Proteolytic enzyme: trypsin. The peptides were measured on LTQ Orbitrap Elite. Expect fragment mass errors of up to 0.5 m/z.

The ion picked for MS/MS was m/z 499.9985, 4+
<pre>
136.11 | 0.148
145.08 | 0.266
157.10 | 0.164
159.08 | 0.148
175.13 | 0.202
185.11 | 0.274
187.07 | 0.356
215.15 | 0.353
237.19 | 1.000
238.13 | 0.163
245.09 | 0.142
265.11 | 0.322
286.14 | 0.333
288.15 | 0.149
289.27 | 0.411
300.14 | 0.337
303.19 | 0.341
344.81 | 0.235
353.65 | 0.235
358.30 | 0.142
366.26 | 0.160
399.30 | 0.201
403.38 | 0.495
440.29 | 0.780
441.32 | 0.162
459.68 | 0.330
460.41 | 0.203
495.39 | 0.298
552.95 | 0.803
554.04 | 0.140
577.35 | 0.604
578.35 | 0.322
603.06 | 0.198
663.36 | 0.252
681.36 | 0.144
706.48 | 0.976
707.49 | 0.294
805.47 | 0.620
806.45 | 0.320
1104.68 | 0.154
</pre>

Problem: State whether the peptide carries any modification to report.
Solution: Negative.

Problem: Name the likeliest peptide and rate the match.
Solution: {"TYTADEIVDALVEHHGAR": 0.99}

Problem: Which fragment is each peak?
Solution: immonium Y (136.11), y1-H2O (157.10), y1 (175.13), a2 (237.19), b2 (265.11), y5²⁺ (289.27), y3 (303.19), y6²⁺ (353.65), b3 (366.26), y7²⁺ (403.38), y4 (440.29), y4 M+1 (441.32), y9²⁺ (495.39), y10²⁺ (552.95), y5 (577.35), b6-H2O (663.36), b6 (681.36), y6 (706.48), y6 M+1 (707.49), y7 (805.47), y7 M+1 (806.45), y10 (1104.68)

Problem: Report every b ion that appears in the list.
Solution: b2, b3 and b6.

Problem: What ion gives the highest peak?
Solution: m/z 237.19 is a2: the first 2 residues (TY), charge 1+, minus CO.

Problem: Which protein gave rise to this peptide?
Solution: ribonuclease T2 (FOXG_12372, A0A0J9VQE0), residues 195 to 212.